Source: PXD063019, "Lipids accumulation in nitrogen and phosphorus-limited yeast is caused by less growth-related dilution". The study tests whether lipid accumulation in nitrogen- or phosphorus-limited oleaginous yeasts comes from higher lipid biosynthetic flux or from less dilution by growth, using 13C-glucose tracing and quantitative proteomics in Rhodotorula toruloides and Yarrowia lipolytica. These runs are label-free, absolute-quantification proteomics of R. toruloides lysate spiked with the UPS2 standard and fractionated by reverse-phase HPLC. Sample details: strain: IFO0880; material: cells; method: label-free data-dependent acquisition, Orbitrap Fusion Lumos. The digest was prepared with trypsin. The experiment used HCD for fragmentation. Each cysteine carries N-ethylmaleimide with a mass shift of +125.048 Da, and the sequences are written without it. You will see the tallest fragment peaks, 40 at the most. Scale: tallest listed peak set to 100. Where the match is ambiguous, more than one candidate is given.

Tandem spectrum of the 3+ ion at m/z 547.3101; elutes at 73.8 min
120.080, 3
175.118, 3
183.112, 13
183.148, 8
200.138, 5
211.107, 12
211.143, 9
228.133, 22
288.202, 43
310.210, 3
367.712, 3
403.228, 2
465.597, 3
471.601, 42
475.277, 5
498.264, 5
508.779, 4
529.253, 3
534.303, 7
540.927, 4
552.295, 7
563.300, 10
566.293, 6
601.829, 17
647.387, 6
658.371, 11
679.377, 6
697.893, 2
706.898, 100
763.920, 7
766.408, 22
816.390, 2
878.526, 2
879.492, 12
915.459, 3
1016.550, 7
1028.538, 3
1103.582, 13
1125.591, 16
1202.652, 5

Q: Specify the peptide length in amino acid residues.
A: It contains 14 residues.

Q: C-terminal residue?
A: R, that is, arginine.

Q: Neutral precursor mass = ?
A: Take the m/z, subtract 1.00728, multiply what remains by 3, and you get 1638.908 Da.

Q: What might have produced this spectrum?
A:
1. LNPLVSHLSLYDIR, 0.99

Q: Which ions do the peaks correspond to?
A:
m/z 706.898: y12++
m/z 288.202: y2
m/z 471.601: y12+++
m/z 766.408: y6
m/z 228.133: b2
m/z 601.829: y10++
m/z 1103.582: y9
m/z 211.107: b2-NH3
m/z 879.492: y7
m/z 658.371: y11++
m/z 211.143: int. PL
m/z 183.148: int. PL-CO
m/z 552.295: y9++
m/z 534.303: int. PLVSH
m/z 1016.550: y8
m/z 763.920: y13++
m/z 566.293: y4
m/z 647.387: int. PLVSHL
m/z 679.377: y5
m/z 1202.652: y10
m/z 200.138: a2
m/z 508.779: y8++
m/z 310.210: int. PLV
m/z 175.118: y1
m/z 403.228: y3
m/z 697.893: y12-H2O++